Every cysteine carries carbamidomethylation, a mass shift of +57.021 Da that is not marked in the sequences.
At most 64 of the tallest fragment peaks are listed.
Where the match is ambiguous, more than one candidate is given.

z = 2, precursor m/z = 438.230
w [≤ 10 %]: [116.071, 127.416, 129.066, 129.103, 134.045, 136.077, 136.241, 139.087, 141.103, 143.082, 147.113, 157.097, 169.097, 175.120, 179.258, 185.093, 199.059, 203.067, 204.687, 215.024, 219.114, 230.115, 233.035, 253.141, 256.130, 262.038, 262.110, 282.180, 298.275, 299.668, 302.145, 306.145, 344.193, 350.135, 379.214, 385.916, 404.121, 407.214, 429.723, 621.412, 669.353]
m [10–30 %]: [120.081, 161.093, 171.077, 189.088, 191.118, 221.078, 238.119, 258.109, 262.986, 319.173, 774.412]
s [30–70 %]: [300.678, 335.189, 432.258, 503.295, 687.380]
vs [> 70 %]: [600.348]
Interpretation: TSSPALGSR [highly likely, 90%]
Mods: none
Intensity explained: 73%
Bonds covered: 7 of 8
Protein match: ATPase PAAT (PAAT, Q9H8K7)
Residues: 175-183
Taxon: Homo sapiens
Residues whose order the peaks leave open: G7-S8
Annotated peaks:
ion	m/z
y1	175.120
y3	319.173
y4	432.258
y5	503.295
y6	600.348
y6²⁺	300.678
y7	687.380
y7²⁺	344.193
y8	774.412
b2	189.088
y3-NH3	302.145
y7-H2O²⁺	335.189
b2-H2O	171.077
b3-H2O	258.109
a2	161.093
prec-NH3²⁺	429.723
PA-CO internal	141.103
SP-CO internal	157.097
PA internal	169.097
SP internal	185.093
SPA-H2O internal	238.119
SPA internal	256.130
PAL internal	282.180

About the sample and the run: The biological material was derived from Homo sapiens. Fragmentation: HCD.